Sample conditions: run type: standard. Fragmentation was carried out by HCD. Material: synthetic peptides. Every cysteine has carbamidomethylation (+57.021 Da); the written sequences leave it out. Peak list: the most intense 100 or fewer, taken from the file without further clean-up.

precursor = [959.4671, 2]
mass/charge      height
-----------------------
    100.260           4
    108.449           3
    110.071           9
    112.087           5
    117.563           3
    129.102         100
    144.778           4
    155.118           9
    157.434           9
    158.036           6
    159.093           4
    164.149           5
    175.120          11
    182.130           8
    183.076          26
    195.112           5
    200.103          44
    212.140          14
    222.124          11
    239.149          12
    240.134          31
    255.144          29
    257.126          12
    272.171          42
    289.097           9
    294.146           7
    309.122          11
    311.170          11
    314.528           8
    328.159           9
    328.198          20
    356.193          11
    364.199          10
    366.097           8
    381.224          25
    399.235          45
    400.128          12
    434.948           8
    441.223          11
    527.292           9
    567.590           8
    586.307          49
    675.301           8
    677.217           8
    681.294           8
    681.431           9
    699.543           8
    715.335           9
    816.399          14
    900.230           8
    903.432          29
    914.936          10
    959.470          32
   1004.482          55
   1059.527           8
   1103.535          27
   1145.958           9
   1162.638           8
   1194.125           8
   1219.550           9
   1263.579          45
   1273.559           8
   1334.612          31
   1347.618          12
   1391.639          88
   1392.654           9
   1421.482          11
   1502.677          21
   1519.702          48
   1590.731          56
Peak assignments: y1 +R = 175.120, y2 +P = 272.171, y5 +GAW = 586.307, y7 +TE = 816.399, y8 +S = 903.432, y9 +T = 1004.482, y10 +V = 1103.535, y11 +C = 1263.579, y12 +A = 1334.612, y13 +G = 1391.639, y14 +Q = 1519.702, y15 +A = 1590.731, b2 +AQ = 200.103, b3 +K = 328.198, b4 +A = 399.235, b5 +Q = 527.292, y2-NH3 = 255.144, y3-NH3 = 441.223, y14-NH3 = 1502.677, y17-H2O++ = 914.936, b2-NH3 = 183.076, b3-NH3 = 311.170, b4-H2O = 381.224, parent++ = 959.470, internal-AQG = 257.126, internal-GAC = 289.097, internal-AQGA = 328.159, Imm-R-NH3 = 112.087, Imm-W = 159.093, y13 iso1 = 1392.654
Call: AQKAQGACVTSTEGAWPR 99%
Elemental formula: C80H128N26O27S; Theoretical neutral mass: 1916.9163 Da; Share of listed intensity explained: 65%; Order not shown by the fragments: A1-Q2, T12-E13, G14-W16